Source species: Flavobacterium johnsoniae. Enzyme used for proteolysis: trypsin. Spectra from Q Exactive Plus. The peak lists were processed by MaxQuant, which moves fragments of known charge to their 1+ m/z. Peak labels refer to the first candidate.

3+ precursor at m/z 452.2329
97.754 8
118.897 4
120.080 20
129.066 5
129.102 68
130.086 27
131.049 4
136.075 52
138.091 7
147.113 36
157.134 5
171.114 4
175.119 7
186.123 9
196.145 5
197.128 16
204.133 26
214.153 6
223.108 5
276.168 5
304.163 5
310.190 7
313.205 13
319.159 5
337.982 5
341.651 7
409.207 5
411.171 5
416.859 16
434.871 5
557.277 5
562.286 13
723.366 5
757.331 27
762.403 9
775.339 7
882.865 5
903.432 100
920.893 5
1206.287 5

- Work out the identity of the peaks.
  129.10 (y1-H2O), 130.09 (y1-NH3), 136.08 (imm(Y)), 147.11 (y1), 186.12 (y2-H2O), 204.13 (y2), 214.15 (a2), 319.16 (y3), 557.28 (y10^2+), 562.29 (y5), 762.40 (y7)

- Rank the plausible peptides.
  QITSYSIDKDGK
Probability correct: 99%

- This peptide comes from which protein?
  Heat shock protein HslJ (SAMN05444388_103260, A0A1M5KY07), residues 115 to 126.